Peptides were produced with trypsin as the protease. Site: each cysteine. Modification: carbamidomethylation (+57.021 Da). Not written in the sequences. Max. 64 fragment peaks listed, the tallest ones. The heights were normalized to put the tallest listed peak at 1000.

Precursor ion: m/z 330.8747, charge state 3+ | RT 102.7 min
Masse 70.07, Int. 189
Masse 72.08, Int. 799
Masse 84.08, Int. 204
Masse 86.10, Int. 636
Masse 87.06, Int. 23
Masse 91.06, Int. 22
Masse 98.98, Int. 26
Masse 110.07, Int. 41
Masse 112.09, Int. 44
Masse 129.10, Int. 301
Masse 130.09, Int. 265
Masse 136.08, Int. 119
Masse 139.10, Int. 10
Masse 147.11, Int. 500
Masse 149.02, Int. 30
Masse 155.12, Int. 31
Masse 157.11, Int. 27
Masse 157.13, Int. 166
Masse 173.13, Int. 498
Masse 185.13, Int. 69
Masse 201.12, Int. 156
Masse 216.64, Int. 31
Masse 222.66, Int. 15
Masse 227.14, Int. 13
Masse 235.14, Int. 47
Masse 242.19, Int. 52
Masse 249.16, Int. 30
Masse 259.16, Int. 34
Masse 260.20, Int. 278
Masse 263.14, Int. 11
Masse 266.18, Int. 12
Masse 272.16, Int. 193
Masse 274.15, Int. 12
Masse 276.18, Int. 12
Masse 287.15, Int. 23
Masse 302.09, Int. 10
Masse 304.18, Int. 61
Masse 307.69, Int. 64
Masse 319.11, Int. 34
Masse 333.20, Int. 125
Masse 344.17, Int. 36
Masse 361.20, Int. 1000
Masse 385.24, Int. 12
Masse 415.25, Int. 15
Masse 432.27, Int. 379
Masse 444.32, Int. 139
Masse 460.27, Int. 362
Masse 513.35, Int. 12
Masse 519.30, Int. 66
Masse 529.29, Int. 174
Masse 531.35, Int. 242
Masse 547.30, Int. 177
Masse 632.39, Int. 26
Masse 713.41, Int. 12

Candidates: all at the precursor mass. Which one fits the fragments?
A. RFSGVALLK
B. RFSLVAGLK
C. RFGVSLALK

RFGVSLALK, candidate C.

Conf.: 0.99
Peak identities: 72.08 (V immonium), 84.08 (K-NH3 immonium), 86.10 (L/I immonium), 112.09 (R-NH3 immonium), 129.10 (y1-H2O), 130.09 (y1-NH3), 147.11 (y1), 157.13 (internal-LA-CO), 173.13 (internal-SL-CO), 185.13 (internal-LA), 201.12 (internal-SL), 222.66 (y4²⁺), 242.19 (y2-H2O), 260.20 (y2), 266.18 (y5²⁺), 272.16 (internal-SLA), 274.15 (b5²⁺), 276.18 (a2), 287.15 (b2-NH3), 304.18 (b2), 333.20 (a3), 344.17 (b3-NH3), 361.20 (b3), 385.24 (internal-SLAL), 432.27 (a4), 444.32 (y4), 460.27 (b4), 519.30 (a5), 529.29 (b5-H2O), 531.35 (y5), 547.30 (b5), 713.41 (b7-H2O)